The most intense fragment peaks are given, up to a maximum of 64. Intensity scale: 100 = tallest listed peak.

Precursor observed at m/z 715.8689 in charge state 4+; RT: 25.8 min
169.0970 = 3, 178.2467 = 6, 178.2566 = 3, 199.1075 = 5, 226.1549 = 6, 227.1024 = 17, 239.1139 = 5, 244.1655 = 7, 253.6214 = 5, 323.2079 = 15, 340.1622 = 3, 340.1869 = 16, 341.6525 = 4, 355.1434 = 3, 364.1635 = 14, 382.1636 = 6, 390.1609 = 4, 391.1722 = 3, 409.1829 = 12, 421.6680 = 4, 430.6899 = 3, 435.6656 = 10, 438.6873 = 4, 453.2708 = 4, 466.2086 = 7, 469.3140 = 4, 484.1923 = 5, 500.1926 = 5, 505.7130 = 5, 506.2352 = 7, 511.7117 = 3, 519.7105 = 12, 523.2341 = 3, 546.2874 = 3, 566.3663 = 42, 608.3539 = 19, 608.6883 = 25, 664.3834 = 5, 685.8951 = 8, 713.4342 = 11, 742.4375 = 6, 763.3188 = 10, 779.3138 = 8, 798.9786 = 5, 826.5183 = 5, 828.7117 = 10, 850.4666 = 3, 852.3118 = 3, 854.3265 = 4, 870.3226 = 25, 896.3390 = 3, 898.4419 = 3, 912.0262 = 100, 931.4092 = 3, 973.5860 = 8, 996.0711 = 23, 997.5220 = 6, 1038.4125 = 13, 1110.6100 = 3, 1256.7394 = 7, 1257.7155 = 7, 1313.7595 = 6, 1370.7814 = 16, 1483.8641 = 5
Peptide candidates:
- THTC(cam)PP(ox)C(cam)PAPELLGGPSVFLFPPKPK | 40%
- THTC(cam)P(ox)PC(cam)PAPELLGGPSVFLFPPKPK | 35%
Measured neutral mass: 2859.446 Da
Peak identities, taking the likeliest candidate: internal PA 169.0970; internal PE-CO 199.1075; y2-H2O 226.1549; internal PE 227.1024; b2 239.1139; y2 244.1655; internal PPK 323.2079; b3 340.1622; internal PEL 340.1869; b7++ 435.6656; internal PELL 453.2708; y4 469.3140; b8++ 484.1923; b4 500.1926; b9++ 519.7105; y5 566.3663; y17+++ 608.3539; y17+++ M+1 608.6883; y19+++ 664.3834; y13++ 685.8951; y6 713.4342; y14++ 742.4375; y15++ 798.9786; y7 826.5183; b7-H2O 852.3118; b7 870.3226; y17++ 912.0262; y8 973.5860; y19++ 996.0711; b9 1038.4125; y11 1256.7394; y12 1313.7595; y13 1370.7814; y14 1483.8641

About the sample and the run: In terms of species, the sample is from Homo sapiens. Proteolysis: trypsin. Instrument and fragmentation method: Orbitrap Fusion Lumos, HCD.